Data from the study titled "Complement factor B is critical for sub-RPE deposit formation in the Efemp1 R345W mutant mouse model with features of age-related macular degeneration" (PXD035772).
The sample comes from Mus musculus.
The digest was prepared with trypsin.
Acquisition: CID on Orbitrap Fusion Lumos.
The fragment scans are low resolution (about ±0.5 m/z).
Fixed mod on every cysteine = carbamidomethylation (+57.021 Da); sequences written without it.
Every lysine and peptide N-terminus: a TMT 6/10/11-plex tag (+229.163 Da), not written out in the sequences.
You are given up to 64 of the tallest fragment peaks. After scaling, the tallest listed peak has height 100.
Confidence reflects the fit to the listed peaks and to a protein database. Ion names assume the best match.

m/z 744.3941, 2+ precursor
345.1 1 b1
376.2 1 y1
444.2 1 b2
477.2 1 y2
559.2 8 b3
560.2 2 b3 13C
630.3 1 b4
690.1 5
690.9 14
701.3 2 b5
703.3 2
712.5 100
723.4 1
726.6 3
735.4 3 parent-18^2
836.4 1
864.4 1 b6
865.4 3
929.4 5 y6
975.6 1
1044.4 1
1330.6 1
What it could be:
* DVDAAYM[Oxidation]TK - highly likely
Chemical formula: C59[13C]8H108N12[15N]2O21S | Theoretical neutral mass: 1486.7743 Da | Mass error: -0.5 ppm | Matched intensity: 17% | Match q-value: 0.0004 | Order not shown by the fragments: none